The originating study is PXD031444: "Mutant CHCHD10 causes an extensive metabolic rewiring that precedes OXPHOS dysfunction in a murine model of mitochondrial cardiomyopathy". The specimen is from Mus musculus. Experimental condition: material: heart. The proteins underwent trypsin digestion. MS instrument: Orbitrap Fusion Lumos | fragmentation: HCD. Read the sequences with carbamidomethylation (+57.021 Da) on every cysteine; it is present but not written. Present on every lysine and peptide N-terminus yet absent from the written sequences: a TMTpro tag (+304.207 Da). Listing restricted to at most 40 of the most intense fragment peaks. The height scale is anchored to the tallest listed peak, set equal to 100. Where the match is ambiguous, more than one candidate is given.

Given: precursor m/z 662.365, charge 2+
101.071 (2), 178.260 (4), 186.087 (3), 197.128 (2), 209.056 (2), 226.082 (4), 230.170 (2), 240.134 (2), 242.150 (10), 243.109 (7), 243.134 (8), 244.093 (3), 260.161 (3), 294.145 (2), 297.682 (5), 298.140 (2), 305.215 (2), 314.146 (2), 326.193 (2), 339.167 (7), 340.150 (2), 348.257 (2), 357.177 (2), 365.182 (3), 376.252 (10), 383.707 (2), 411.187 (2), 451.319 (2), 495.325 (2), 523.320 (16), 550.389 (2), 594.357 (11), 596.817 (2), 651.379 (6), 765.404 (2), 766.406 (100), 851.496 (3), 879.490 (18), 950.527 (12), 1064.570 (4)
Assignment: AFAGDIANQL, firm
Molecular formula: C53[13C]7H95N13[15N]2O18
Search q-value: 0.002
Observed mass: 1322.715 Da
Peptide ends: one end was not made by the enzyme
Residues the ladder does not order: Q9-L10
Fragment annotation: 101.07 is imm Q, 186.09 is int AN, 242.15 is y2-18, 243.11 is int NQ, 243.13 is y2-17, 244.09 is int AGD, 260.16 is y2, 305.22 is tag ion, 314.15 is int ANQ, 348.26 is a1, 357.18 is y3-17, 376.25 is b1, 495.33 is a2, 523.32 is b2, 594.36 is b3, 651.38 is b4, 766.41 is b5, 851.50 is a6, 879.49 is b6, 950.53 is b7, 1064.57 is b8